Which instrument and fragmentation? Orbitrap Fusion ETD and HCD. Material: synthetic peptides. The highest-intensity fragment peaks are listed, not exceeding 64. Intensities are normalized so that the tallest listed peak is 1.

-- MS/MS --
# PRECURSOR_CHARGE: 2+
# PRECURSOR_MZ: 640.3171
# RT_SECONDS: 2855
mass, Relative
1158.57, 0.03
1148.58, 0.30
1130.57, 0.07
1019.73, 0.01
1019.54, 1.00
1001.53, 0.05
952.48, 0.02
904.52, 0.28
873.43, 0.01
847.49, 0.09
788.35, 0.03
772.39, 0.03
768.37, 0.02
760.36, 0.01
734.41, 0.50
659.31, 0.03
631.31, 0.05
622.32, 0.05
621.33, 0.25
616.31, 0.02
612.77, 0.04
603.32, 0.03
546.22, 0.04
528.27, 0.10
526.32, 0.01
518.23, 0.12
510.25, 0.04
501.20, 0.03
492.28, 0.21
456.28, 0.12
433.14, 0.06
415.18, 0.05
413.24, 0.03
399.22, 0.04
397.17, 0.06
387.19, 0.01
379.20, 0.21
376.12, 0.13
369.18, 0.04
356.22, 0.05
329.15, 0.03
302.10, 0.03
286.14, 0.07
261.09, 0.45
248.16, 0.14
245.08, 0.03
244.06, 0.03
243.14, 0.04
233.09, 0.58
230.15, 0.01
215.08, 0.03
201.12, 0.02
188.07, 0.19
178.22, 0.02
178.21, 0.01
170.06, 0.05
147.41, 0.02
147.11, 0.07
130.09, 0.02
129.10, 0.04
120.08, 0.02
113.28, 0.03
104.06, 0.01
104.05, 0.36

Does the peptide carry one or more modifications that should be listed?
No.

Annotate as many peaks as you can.
104.05 (immonium M); 129.10 (y1-H2O); 130.09 (y1-NH3); 147.11 (y1); 230.15 (y2-H2O); 233.09 (a2); 243.14 (internal LE); 245.08 (internal ED); 248.16 (y2); 261.09 (b2); 286.14 (internal DGL); 302.10 (internal EDG); 356.22 (internal LLE); 376.12 (b3); 379.20 (y3); 399.22 (internal DGLL); 413.24 (internal GLLE); 415.18 (internal EDGL); 433.14 (b4); 492.28 (y4); 518.23 (a5); 546.22 (b5); 603.32 (y5-H2O); 621.33 (y5); 622.32 (y5 M+1); 631.31 (p-H2O 2+); 659.31 (b6); 734.41 (y6); 760.36 (a7); 788.35 (b7); 847.49 (y7); 904.52 (y8); 1001.53 (y9-H2O); 1019.54 (y9); 1130.57 (y10-H2O); 1148.58 (y10)

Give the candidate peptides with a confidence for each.
MEDGLLEIMTK, 99%

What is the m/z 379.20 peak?
The peak at m/z 379.20 belongs to y3, i.e. the last 3 residues (MTK), charge 1+.

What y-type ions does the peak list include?
y1, y2, y3, y4, y5, y6, y7, y8, y9 and y10.